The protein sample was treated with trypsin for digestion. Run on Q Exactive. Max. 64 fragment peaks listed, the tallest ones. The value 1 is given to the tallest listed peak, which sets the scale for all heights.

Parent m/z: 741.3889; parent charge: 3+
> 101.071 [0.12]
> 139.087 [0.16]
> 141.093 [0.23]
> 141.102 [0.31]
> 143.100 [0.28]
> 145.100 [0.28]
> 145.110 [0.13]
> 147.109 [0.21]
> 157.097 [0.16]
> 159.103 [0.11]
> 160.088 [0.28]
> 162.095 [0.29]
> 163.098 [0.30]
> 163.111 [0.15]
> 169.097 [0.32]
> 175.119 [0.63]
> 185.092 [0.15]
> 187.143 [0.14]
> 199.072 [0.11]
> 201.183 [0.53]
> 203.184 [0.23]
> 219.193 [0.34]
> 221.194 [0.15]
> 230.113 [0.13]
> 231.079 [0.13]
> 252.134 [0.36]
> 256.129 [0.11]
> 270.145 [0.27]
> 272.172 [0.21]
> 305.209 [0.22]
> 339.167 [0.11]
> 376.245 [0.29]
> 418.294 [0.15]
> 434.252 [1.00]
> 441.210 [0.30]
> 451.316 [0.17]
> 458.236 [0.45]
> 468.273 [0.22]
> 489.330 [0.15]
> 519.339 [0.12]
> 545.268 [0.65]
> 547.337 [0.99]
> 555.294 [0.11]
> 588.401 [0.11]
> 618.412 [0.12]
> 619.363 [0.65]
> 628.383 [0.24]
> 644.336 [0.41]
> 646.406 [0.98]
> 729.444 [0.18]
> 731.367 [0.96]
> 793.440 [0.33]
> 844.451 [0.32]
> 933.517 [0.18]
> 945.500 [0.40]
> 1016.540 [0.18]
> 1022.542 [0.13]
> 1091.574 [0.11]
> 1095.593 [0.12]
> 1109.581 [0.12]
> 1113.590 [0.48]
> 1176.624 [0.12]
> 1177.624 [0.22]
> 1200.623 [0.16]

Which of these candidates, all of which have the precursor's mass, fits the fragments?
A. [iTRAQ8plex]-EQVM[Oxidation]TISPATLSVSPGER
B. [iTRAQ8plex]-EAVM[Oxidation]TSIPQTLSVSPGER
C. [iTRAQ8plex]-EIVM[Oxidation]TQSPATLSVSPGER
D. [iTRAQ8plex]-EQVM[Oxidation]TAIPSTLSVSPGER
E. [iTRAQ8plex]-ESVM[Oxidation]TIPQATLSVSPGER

Selected: C, [iTRAQ8plex]-EIVM[Oxidation]TQSPATLSVSPGER.

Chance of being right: 0.99
Ion assignments:
b1+ 434.25
b2+ 547.34
b3+ 646.41
y7+ 731.37
y5+ 545.27
y1+ 175.12
y11+ 1113.59
y4+ 458.24
y6+ 644.34
y9+ 945.50
int. PAT-H2O 252.13
b4+ 793.44
int. PA 169.10
y8+ 844.45
int. PA-CO 141.10
y4-NH3+ 441.21
int. PAT 270.15
y10+ 1016.54
b4-CH4SO+ 729.44
int. SP-CO 157.10
y12+ 1200.62
int. SP 185.09
int. TQ 230.11
b6+ 1022.54
a2+ 519.34
b7+ 1109.58
a3+ 618.41
immonium Q 101.07
b7-H2O+ 1091.57
int. SPA 256.13